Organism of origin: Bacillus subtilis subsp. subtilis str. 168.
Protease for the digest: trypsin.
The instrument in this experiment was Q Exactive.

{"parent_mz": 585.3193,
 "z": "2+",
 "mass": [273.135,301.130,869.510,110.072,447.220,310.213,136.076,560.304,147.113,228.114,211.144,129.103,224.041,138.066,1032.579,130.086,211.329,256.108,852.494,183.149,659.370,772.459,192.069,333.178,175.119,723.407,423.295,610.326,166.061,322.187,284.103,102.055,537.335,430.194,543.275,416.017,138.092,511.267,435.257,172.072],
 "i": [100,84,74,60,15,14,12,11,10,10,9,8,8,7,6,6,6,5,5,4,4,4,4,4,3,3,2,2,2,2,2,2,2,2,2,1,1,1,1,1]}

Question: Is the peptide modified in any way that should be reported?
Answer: No, nothing to report.

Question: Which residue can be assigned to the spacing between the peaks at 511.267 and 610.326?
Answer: Between the peaks lies a gap of 99.059, matching valine (V), for which the residue mass is 99.068.

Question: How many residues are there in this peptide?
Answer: It contains 10 residues.

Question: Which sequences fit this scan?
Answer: HYPLVINGEK
How sure: high, 99%

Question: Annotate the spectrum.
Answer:
ion	m/z
y1	147.11
y3	333.18
y4	447.22
y5	560.30
y6	659.37
y7	772.46
y8	869.51
y8^2	435.26
y9	1032.58
b2	301.13
b4	511.27
b5	610.33
b6	723.41
y1-18	129.10
y1-17	130.09
y4-17	430.19
y5-17	543.28
y8-17	852.49
a2	273.14
int. NG	172.07
int. PL-28	183.15
int. PL	211.14
int. PLV	310.21
int. PLVI	423.30
imm E	102.06
imm H	110.07
imm Y	136.08

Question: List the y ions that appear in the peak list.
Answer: y1, y3, y4, y5, y6, y7, y8 and y9.

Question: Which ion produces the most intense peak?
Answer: You are looking at a2 at m/z 273.135, which corresponds to the first 2 residues (HY), charge 1+, minus CO.

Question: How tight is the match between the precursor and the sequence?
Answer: Expected m/z 585.3193; deviation 0.0 ppm.